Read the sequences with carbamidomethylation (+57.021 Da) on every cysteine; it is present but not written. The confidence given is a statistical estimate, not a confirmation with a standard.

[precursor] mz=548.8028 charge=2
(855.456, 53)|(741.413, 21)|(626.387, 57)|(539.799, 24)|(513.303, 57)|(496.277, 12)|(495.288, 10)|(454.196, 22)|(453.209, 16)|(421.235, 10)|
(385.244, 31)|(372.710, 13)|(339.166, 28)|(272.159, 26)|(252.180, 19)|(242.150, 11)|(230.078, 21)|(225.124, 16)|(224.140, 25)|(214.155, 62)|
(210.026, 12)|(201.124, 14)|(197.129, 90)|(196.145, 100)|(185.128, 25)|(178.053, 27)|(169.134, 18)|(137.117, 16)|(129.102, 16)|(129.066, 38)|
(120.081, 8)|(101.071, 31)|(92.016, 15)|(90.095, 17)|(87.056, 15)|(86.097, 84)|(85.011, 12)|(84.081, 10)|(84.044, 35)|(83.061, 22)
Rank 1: QINDIQLSR(+10) 99%
Formula: C39[13C]6H79N11[15N]4O16 | Precursor mass error: -0.1 ppm | Cleavages seen: 7 of 8 | Protein: Eukaryotic translation initiation factor 3 subunit I (EIF3I, Q13347) | Protein positions: 190-198 | Organism: Homo sapiens | Stretches of unproven order: Q1-I2
What each peak is:
y1+ 185.128
y2+ 272.159
y3+ 385.244
y4+ 513.303
y5+ 626.387
y6+ 741.413
y7+ 855.456
b2+ 242.150
y4-H2O+ 495.288
y4-NH3+ 496.277
b2-H2O+ 224.140
b2-NH3+ 225.124
b3-NH3+ 339.166
b4-H2O+ 453.209
b4-NH3+ 454.196
a1+ 101.071
a2+ 214.155
parent-H2O++ 539.799
internal LS 201.124
internal ND 230.078
Q-NH3 immonium 84.044
L/I immonium 86.097
N immonium 87.056

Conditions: The analysed material came from Homo sapiens. The study identifies proteins bound to the translation initiation factor eIF4A1 in HEK293 cells. Lysates from unlabelled naive cells and heavy-labelled cells expressing SBP-tagged eIF4A1 were subjected to streptavidin pulldown and pooled for a single SILAC LC-MS/MS analysis. Sample conditions: strain: HEK293; material: cells; extract: streptavidin pulldown; silac mix: light naive cells vs heavy SBP-tagged eIF4A1-expressing cells. The protein sample was treated with trypsin for digestion. Measurements were performed with Q Exactive as the instrument.